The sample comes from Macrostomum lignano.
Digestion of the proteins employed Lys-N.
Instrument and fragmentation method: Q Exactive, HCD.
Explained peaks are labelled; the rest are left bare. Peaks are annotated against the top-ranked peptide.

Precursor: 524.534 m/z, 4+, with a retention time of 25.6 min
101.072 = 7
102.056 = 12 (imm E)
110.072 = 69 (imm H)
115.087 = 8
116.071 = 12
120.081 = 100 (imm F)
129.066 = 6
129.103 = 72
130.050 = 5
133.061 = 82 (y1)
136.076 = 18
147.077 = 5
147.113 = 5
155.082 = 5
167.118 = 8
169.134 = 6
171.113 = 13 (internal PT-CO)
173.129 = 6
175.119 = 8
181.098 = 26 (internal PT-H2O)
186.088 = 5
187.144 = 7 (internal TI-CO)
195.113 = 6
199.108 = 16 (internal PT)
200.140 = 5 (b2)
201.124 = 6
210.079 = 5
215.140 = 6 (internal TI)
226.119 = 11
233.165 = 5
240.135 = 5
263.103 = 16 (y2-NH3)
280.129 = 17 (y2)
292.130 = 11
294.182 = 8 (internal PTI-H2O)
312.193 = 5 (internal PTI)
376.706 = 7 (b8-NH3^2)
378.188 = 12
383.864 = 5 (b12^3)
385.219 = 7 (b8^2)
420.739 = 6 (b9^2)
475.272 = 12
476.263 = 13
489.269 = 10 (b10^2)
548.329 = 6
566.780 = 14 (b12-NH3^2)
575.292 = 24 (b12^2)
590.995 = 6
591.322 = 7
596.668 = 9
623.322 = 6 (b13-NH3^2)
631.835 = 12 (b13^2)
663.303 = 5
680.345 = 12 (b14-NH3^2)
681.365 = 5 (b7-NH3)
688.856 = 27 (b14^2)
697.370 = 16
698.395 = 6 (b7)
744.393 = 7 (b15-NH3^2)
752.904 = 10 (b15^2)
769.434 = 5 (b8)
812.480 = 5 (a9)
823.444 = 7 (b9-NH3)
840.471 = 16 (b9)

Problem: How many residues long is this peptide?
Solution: Residue count: 20.

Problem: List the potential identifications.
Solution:
  KARAAAEAAHGDLNKPTIFN (very high)

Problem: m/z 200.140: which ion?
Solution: The annotation at m/z 200.140 is b2, which stands for the first 2 residues (KA), charge 1+.

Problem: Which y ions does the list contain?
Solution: y1 and y2.

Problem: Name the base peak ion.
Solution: m/z 120.081 is due to imm F, that is, the immonium ion of phenylalanine.

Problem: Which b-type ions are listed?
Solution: b2, b7, b8, b9, b10, b12, b13, b14 and b15.